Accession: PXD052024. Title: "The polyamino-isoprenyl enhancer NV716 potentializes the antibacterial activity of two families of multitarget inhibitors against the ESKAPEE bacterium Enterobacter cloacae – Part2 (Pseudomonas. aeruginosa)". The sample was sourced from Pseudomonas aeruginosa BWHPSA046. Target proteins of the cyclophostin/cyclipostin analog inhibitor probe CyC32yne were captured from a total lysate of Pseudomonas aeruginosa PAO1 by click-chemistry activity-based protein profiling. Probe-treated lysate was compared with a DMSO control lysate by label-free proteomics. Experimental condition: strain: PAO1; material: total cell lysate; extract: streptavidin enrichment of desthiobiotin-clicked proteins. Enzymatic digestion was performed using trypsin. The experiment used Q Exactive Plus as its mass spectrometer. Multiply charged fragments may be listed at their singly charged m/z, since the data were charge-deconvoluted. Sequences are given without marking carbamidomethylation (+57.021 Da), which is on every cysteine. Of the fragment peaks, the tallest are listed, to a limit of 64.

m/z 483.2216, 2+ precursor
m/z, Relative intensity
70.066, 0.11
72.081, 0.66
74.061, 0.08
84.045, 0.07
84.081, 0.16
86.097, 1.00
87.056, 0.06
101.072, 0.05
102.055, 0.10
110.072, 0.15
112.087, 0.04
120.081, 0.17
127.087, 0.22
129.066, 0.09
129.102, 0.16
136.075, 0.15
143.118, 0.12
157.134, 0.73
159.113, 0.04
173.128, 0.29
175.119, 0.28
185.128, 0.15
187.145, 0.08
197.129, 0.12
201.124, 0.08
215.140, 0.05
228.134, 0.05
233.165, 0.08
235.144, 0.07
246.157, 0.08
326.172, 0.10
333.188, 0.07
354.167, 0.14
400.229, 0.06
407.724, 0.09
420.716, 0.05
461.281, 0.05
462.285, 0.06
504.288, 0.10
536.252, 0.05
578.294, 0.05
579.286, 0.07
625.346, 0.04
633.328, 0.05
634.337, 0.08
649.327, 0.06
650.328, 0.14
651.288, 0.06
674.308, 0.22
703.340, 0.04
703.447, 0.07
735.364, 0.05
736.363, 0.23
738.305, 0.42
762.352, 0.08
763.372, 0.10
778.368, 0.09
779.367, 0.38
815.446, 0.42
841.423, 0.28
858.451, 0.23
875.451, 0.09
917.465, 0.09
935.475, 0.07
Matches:
- AGVSDDM[+15.9949]VR 98%
Molecular formula: C37H64N12O16S
Calculated monoisotopic mass: 964.4284 Da
Backbone bonds with an ion: 4 of 8
Precursor neutral mass: 964.429 Da
Order not shown by the fragments: A1-G2, S4-D5, D6-V8
Explained peaks: 72.081 (V immonium), 738.305 (y6), 175.119 (y1), 674.308 (y6-CH4SO), 129.066 (b2), 228.134 (b3), 536.252 (y4), 101.072 (a2), 112.087 (R-NH3 immonium)